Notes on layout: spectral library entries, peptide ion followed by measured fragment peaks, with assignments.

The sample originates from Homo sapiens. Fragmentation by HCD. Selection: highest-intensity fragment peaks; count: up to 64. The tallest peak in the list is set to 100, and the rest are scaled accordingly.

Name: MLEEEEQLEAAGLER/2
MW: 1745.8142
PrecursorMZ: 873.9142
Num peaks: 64
129.102 18
130.086 5
136.076 17
147.113 12
172.115 16
175.119 27 y(1)
217.137 67 a(2)
227.102 5
241.082 22 EE-H2O internal
243.134 18 LE internal
244.093 6
245.132 44 b(2)
247.108 6
258.109 5 EQ internal
258.146 5
259.092 27 EE internal
279.132 11
304.161 16 y(2)
307.142 5
345.225 5
370.125 15 EEE-H2O internal
372.174 12 LEE internal
374.172 29 b(3)
388.135 22 EEE internal
433.120 11
474.265 41 y(4)
475.216 5
503.215 6 b(4)
545.305 37 y(5)
558.304 38
616.341 60 y(6)
621.780 100
632.257 5 b(5)
691.205 5
707.322 5
725.838 5
745.380 87 y(7)
761.316 6 b(6)
838.379 12
858.473 60 y(8)
889.367 7 b(7)
910.424 5
969.511 6 y(9)-NH3
986.529 44 y(9)
1056.534 16
1058.532 10
1074.480 5
1085.480 5
1086.467 6
1108.514 11
1115.569 51 y(10)
1143.520 5
1187.567 5
1191.558 5
1227.596 5 y(11)-NH3
1242.548 6
1244.616 41 y(11)
1301.587 6
1373.651 31 y(12)
1379.653 23
1484.685 5 y(13)-H2O
1485.698 5 y(13)-NH3
1502.697 19 y(13)
1707.731 5
Estimated probability: 99%